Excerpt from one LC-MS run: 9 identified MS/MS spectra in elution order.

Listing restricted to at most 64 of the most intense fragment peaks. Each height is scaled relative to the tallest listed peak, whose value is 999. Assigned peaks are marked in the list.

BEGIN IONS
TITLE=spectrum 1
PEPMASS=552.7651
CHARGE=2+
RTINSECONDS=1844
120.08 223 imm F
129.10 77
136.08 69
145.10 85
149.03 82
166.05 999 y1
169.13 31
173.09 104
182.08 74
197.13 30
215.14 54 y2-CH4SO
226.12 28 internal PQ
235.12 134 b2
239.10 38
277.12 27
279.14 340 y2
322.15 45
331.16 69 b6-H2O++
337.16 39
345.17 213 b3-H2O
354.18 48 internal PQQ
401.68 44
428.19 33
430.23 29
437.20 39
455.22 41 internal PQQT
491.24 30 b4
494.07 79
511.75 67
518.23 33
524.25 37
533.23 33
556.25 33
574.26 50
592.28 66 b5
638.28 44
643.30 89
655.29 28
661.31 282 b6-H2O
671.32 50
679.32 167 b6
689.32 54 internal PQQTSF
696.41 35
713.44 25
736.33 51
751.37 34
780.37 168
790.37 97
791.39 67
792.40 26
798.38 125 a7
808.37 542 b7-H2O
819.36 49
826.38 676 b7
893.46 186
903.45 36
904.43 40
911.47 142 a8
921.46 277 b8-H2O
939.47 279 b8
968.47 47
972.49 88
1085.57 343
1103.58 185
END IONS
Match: HPQQTSFIM(+15.99)
Reliability: 0.99
Modified residues: oxidation on M9 | Formula: C48H73N13O15S

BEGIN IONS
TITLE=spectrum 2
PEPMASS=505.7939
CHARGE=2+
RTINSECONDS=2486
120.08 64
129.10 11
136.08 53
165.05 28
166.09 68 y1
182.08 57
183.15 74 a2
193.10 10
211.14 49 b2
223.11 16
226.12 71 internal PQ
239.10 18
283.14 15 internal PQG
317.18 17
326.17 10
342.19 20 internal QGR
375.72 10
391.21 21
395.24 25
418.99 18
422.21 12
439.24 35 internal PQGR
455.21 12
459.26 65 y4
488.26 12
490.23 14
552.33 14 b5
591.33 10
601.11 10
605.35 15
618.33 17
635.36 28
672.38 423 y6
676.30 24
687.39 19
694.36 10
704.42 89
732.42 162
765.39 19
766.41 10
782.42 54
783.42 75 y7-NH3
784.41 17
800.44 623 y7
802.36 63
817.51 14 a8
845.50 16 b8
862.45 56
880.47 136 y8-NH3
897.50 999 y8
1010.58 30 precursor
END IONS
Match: LPQGRPPVF
Reliability: 0.99
Modified residues: none | Formula: C48H75N13O11

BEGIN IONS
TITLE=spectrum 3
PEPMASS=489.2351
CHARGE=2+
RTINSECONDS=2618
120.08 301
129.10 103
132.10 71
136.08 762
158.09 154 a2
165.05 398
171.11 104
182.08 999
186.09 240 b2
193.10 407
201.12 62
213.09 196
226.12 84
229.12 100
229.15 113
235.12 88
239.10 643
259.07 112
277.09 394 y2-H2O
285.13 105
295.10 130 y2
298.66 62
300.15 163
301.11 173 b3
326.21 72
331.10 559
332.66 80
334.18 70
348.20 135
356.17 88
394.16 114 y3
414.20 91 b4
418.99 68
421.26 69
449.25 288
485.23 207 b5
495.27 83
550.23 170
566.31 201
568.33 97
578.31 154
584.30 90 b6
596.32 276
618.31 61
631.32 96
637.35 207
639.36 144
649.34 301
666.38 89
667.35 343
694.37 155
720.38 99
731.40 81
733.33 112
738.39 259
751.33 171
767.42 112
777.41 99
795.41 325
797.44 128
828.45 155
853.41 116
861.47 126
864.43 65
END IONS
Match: NADIAVVEM(+15.99)
Reliability: 0.90
Modified residues: oxidation on M9 | Formula: C40H68N10O16S
Likely also present: TPLHFAAGY (2+, m/z 488.75): y1 182.08, y2 239.10, b4 449.25, b5 596.32, b6 667.35, b7 738.39, b8 795.41

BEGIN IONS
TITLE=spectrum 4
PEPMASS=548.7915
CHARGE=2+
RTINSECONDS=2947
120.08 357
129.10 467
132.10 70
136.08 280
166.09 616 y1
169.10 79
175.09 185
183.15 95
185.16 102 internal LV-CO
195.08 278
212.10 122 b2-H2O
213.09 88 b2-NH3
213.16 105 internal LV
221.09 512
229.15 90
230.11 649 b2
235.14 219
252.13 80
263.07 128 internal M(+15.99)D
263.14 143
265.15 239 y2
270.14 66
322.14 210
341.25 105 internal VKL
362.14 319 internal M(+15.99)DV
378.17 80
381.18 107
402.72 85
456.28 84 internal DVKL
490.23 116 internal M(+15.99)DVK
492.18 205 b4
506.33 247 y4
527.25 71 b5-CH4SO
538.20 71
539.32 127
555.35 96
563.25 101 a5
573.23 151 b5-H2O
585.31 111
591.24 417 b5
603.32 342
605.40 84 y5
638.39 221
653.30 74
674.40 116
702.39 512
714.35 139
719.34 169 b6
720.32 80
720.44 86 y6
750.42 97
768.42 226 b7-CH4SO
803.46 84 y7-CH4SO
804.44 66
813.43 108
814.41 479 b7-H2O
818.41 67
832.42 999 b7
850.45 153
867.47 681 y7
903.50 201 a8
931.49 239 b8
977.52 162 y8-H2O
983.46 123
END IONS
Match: TQM(+15.99)DVKLVF
Reliability: 0.99
Modified residues: oxidation on M3 | Formula: C49H81N11O15S

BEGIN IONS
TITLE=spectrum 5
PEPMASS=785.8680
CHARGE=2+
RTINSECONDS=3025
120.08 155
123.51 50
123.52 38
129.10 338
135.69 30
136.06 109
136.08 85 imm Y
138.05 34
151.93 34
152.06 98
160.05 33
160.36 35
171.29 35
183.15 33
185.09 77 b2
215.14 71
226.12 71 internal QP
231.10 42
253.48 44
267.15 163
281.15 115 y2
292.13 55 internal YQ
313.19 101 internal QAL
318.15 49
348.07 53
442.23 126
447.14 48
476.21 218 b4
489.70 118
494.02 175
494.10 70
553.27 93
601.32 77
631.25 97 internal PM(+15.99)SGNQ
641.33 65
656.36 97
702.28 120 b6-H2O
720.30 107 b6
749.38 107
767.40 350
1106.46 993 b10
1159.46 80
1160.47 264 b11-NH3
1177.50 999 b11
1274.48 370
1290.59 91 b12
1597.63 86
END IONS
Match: SPYQPM(+15.99)SGNQALVY
Reliability: 0.90
Modified residues: oxidation on M6 | Formula: C69H103N17O23S

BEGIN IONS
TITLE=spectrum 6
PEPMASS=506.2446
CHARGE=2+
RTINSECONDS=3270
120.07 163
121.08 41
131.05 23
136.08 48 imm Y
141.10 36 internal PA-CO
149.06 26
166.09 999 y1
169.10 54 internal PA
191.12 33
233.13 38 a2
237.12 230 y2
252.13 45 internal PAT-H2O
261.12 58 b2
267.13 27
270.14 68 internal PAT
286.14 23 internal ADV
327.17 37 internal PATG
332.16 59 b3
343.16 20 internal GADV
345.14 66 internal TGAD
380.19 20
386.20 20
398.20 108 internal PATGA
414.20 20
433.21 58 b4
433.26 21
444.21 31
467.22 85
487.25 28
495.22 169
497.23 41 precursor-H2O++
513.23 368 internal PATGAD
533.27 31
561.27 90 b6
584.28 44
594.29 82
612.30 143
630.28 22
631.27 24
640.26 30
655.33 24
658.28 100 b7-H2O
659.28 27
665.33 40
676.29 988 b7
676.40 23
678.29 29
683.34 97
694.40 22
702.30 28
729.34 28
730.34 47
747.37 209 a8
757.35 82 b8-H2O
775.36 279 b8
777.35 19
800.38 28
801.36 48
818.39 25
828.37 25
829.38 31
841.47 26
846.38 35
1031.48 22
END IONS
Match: YPATGADVAF
Reliability: 0.99
Modified residues: none | Formula: C47H66N10O15

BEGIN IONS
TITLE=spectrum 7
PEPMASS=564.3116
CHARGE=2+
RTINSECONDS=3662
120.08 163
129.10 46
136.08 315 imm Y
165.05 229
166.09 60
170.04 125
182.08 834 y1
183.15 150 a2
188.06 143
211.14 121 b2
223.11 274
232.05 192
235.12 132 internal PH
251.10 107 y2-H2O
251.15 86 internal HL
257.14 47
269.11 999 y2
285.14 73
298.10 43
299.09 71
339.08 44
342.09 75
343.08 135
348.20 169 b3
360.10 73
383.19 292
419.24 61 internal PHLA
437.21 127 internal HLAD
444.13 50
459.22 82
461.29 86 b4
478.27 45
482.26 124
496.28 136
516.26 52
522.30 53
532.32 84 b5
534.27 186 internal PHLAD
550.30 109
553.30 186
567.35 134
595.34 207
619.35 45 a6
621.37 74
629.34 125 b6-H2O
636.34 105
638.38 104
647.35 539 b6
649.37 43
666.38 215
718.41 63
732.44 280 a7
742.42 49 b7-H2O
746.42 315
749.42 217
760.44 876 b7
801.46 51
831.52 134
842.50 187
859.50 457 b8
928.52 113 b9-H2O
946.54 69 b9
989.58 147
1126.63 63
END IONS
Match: LPHLADLVSY
Reliability: 0.99
Modified residues: none | Formula: C53H82N12O15

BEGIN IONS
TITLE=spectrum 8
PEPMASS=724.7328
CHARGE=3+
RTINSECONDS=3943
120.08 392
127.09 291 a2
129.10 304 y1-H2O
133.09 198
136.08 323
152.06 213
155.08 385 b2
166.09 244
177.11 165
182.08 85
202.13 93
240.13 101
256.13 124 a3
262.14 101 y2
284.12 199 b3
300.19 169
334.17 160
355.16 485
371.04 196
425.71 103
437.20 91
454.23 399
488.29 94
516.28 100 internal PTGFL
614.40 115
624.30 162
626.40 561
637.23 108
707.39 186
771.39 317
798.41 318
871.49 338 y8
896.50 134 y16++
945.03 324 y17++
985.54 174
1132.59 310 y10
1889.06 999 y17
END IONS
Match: GPEPTGFLLKFNPSLNVVDK
Reliability: 0.90
Modified residues: none | Formula: C101H158N24O29

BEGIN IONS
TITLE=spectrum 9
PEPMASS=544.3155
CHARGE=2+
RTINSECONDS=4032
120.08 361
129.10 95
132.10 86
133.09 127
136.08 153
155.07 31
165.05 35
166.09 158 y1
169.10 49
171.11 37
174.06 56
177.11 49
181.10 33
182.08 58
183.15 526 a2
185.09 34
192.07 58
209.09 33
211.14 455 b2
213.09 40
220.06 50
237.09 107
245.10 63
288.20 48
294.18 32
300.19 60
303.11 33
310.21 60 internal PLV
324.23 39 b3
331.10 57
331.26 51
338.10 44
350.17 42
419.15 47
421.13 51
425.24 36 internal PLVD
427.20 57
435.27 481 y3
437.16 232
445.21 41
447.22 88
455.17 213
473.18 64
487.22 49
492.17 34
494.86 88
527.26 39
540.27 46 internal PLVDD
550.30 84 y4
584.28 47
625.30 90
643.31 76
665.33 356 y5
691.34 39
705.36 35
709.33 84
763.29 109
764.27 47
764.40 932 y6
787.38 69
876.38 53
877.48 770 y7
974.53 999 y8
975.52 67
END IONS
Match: IPLVDDIRF
Reliability: 0.99
Modified residues: none | Formula: C51H82N12O14

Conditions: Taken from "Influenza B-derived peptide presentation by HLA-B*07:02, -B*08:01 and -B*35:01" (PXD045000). Taxonomy: Homo sapiens. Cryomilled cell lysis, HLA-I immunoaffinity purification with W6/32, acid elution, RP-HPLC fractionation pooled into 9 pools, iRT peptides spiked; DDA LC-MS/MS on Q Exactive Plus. Conditions of this sample: strain: C1R.B*35:01; material: B-lymphoblastoid cells; genotype: transfected with HLA-B*35:01; treatment: uninfected; extract: HLA class I peptides immunopurified with W6/32 antibody; fraction: pool 8. Undigested sample; no protease applied.